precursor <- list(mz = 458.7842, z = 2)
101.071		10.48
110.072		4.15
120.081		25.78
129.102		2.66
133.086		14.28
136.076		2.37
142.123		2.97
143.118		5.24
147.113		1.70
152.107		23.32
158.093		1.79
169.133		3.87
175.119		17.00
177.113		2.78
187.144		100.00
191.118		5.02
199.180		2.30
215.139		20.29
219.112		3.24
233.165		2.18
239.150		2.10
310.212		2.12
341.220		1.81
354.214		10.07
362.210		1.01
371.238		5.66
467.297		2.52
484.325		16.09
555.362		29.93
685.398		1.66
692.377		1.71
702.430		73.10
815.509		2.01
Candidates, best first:
#1 TLFAIK(cr)R (90%)
Modified residues: crotonylation on K6 | Formula: C44H73N11O10 | Precursor mass error: -0.4 ppm | Matched intensity: 79% | Backbone bonds with an ion: 6 of 6 | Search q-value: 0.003 | Observed mass: 915.554 Da | Termini: one end was not made by the enzyme
Annotation:
mz,ion
120.081,Imm-F
158.093,y1-17
175.119,y1
187.144,a2
191.118,int FA-28
215.139,b2
219.112,int FA
310.212,int IK(cr)
354.214,y2-17
362.210,b3
371.238,y2
467.297,y3-17
484.325,y3
555.362,y4
685.398,y5-17
702.430,y5
815.509,y6

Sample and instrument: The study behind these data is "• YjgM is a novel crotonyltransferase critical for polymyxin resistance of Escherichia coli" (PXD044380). This one is from Escherichia coli. Sample conditions: material: whole-cell protein; genotype: wild type; extract: crotonyl-lysine peptide enrichment. enzyme=trypsin. Precursors were fragmented using HCD; instrument: Q Exactive.